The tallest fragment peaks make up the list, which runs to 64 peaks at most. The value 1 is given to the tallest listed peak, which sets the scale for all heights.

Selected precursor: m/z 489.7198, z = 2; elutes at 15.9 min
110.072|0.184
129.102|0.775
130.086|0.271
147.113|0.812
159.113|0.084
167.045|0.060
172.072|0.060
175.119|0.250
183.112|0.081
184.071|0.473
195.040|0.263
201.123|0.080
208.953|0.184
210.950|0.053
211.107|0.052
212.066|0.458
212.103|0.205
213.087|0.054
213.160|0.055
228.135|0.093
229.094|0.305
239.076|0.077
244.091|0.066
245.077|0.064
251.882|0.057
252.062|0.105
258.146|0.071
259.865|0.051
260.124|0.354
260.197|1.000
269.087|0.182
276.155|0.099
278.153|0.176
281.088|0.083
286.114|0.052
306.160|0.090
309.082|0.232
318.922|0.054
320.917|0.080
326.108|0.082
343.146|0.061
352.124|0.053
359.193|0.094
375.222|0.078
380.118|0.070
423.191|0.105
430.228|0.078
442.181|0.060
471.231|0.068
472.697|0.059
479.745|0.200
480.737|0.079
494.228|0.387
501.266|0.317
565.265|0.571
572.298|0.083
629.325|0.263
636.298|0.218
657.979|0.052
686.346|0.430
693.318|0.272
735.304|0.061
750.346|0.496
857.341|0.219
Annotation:
- y1 +K, 147.11
- y2 +E, 276.16
- y3 +M[Oxidation], 423.19
- y4 +A, 494.23
- y5 +A, 565.27
- y6 +A, 636.30
- y7 +G, 693.32
- y8 +G, 750.35
- b2 +NN, 229.09
- b3 +G, 286.11
- y1-H2O, 129.10
- y1-NH3, 130.09
- y2-H2O, 258.15
- y3-CH4SO, 359.19
- y4-CH4SO, 430.23
- y5-CH4SO, 501.27
- y7-CH4SO, 629.33
- y8-CH4SO, 686.35
- b2-NH3, 212.07
- b3-NH3, 269.09
- b4-NH3, 326.11
Best candidate: NNGGAAAM[Oxidation]EK (confident)
PTMs: oxidation on M8 | Elemental formula: C37H63N13O16S | Theoretical neutral mass: 977.4236 Da | Share of listed intensity explained: 52% | Backbone bonds with an ion: 8 of 9 | Source protein: Phosphoserine aminotransferase (PSAT1, Q9Y617) | Organism: Homo sapiens | Order not fixed by the main ion series: none

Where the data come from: Organism(s): Homo sapiens. Conditions of this sample: material: cell line; strain: KURAMOCHI. The digestion used trypsin. Fragmentation was done with HCD.